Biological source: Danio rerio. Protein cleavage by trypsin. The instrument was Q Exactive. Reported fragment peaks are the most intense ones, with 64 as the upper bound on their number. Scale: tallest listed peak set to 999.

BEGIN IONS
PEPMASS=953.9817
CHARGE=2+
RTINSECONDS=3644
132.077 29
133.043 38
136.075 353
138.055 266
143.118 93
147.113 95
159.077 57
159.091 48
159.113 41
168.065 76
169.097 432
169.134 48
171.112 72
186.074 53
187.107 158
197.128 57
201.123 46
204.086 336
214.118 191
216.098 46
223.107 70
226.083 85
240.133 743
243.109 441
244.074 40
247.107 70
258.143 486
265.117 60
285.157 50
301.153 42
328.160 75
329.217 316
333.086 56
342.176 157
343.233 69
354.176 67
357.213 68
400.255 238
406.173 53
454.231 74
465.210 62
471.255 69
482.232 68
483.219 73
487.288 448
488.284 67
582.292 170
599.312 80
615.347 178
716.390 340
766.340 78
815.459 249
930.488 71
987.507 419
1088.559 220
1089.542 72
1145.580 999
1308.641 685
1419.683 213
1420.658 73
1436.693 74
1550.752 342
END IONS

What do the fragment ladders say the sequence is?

For the precursor at m/z 953.9817 in charge state 2+, the neutral mass is 1905.949 Da.

From a start of water plus a proton (19.018), the y ions read from the C-terminal end:
y1 147.113: +128.095 = K
y3 343.233: +196.120 = a gap that could be P + V
y4 400.255: +57.022 = G
y5 487.288: +87.033 = S
y6 615.347: +128.059 = Q
y7 716.390: +101.043 = T
y8 815.459: +99.069 = V
y9 930.488: +115.029 = D
y10 987.507: +57.019 = G
y11 1088.559: +101.052 = T
y12 1145.580: +57.021 = G
y13 1308.641: +163.061 = Y
y14 1436.693: +128.052 = Q
y15 1550.752: +114.059 = N
Going from the last y ion to the whole peptide (MH+): 356.20 = a gap that this step does not resolve

b ladder from the N-terminus, baseline proton = 1.007:
b2 187.107: +186.100 = a gap that could be S + V
b3 258.143: +71.036 = A
b4 357.213: +99.070 = V
b5 471.255: +114.042 = N
b6 599.312: +128.057 = Q
b 1420.658: +821.346 = a gap that this step does not resolve

Combined: (186.100 Da)AVNQYGTGDVTQSG(196.120 Da)K. These steps give only the mass of each gap.

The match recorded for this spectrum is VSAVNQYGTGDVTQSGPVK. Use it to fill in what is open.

186.100 = VS (calculated 186.100)
196.120 = PV (calculated 196.121)
Whole peptide: calculated 1905.943 Da, measured 1905.949.

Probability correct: 99%
Fragment assignments:
147.113 y1 +K
343.233 y3 +PV
400.255 y4 +G
487.288 y5 +S
615.347 y6 +Q
716.390 y7 +T
815.459 y8 +V
930.488 y9 +D
987.507 y10 +G
1088.559 y11 +T
1145.580 y12 +G
1308.641 y13 +Y
1436.693 y14 +Q
1550.752 y15 +N
187.107 b2 +VS
258.143 b3 +A
357.213 b4 +V
471.255 b5 +N
599.312 b6 +Q
1420.658 b14
1419.683 y14-NH3
169.097 b2-H2O
240.133 b3-H2O
454.231 b5-NH3
582.292 b6-NH3
159.113 a2
329.217 a4
143.118 internal AV-CO
159.077 internal SA
169.134 internal PV-CO
171.112 internal AV
197.128 internal PV
201.123 internal VT
214.118 internal VN
216.098 internal QS
243.109 internal NQ
285.157 internal AVN
342.176 internal VNQ
406.173 internal NQY
136.075 imm(Y)